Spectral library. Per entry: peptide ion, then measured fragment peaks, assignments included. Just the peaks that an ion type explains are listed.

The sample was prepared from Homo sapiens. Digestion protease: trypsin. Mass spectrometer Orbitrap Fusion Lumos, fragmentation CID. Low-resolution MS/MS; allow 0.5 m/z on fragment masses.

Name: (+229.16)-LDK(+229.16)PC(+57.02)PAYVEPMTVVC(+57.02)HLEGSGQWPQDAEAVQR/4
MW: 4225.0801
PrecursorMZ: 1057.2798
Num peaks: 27
458.25 20 b2
473.26 11 y4
536.85 14 b5++
621.06 26 b7++
673.38 32 y6
702.69 45 b8++
752.15 42 b9++
816.47 56 b10++
819.70 23 b17+++
857.48 44 b18+++
900.50 76 b19+++
967.49 12 b22+++
981.52 15 b13++
1013.51 100 y9
1014.52 54 y9 M+1
1030.66 12 b14++
1080.24 19 b15++
1199.54 27 y10
1298.39 28 y23++
1384.62 18 y12
1385.65 16 y12 M+1
1471.59 11 y13
1528.69 28 y14
1529.68 27 y14 M+1
1631.90 11 b10
1632.84 11 b10 M+1
1657.72 17 y15
Match confidence: 99%

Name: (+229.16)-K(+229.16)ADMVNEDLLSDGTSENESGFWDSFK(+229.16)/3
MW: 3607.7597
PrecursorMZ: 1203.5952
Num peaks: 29
387.34 23 b3++
610.28 44 y3
681.54 100 b8++
725.36 44 y4
738.16 46 b9++
773.47 26 b3
794.55 41 b10++
895.70 77 b12++
911.52 58 y5
924.43 18 b13++
975.49 30 a5
1003.54 25 b5
1018.41 18 b15++
1073.75 18 b16-H2O++
1082.79 19 b16++
1115.62 40 y7
1247.73 35 b19++
1276.61 28 b20++
1349.77 23 b21++
1361.62 24 b8
1418.46 20 y23++
1445.57 27 y10
1446.56 25 y10 M+1
1474.64 30 b9
1475.65 16 b9 M+1
1587.61 34 b10
1588.67 31 b10 M+1
1661.72 18 y12
1819.61 21 y14
Match confidence: 99%

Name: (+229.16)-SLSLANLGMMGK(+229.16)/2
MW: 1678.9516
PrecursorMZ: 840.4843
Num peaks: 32
317.16 12 b1
376.27 13 y1
402.21 9 a2
430.22 15 b2
433.33 30 y2 or y6++
499.25 7 b3-H2O
517.28 29 b3
564.27 27 y3
602.33 11 a4
612.36 13 b4-H2O
630.32 36 b4
695.28 26 y4
701.45 50 b5
752.38 100 y5
787.50 7 a6
815.50 54 b6
816.65 14 b6 M+1
831.73 65 prec-H2O++
865.44 39 y6
900.56 7 a7
928.56 64 b7
962.42 8 y7-NH3
979.57 64 y7
985.53 25 b8
1050.59 63 y8
1051.53 5 y8 M+1
1116.56 27 b9
1163.56 24 y9
1247.65 25 b10
1250.71 50 y10
1304.66 11 b11
1363.73 19 y11
Match confidence: 99%

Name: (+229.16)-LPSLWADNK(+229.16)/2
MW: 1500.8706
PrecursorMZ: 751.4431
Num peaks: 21
315.22 12 a1
343.29 30 b1
376.22 9 y1
473.26 4 y2-NH3
490.32 39 y2
527.36 3 b3
580.26 10 y8++
605.30 7 y3
612.41 3 a4
640.39 8 b4
676.37 9 y4
742.50 17 prec-H2O++
826.42 6 b5
862.45 17 y5
975.55 4 y6
1012.56 38 b7
1062.54 3 y7
1126.55 6 b8
1141.53 3 y8-H2O
1159.62 100 y8
1160.60 5 y8 M+1
Match confidence: 99%

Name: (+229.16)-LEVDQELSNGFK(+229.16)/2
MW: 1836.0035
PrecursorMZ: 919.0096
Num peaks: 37
343.16 10 b1
376.21 14 y1
444.30 6 a2
472.31 27 b2
523.30 8 y2
543.27 5 a3
571.39 13 b3
580.38 18 y3
677.51 5 y4-NH3
686.37 100 b4
694.37 13 y4
781.41 30 y5
786.48 3 a5
814.46 12 b5
876.60 3 y6-H2O
894.48 26 y6
910.33 35 prec-H2O++
943.47 28 b6
1005.45 4 y7-H2O
1023.55 14 y7
1056.63 20 b7
1125.68 3 b8-H2O
1133.58 12 y8-H2O
1134.55 19 y8-NH3
1135.45 4 y8-NH3 M+1
1143.57 8 b8
1151.61 70 y8
1152.57 7 y8 M+1
1239.57 3 b9-H2O
1257.63 11 b9
1258.61 3 b9 M+1
1266.62 29 y9
1314.67 9 b10
1365.66 17 y10
1433.73 7 a11
1461.74 13 b11
1494.66 23 y11
Match confidence: 99%

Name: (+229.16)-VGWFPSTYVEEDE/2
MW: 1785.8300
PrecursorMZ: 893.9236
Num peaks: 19
521.08 14 y4
572.30 35 b3
620.13 13 y5
719.34 100 b4
720.33 8 b4 M+1
783.18 23 y6
884.89 26 prec-H2O++
903.44 9 b6
1004.41 26 b7
1050.42 8 y9-H2O
1068.33 73 y9
1069.29 11 y9 M+1
1167.60 32 b8
1215.38 30 y10
1216.53 12 y10 M+1
1266.57 57 b9
1395.58 15 b10
1458.50 8 y12
1524.60 13 b11
Match confidence: 99%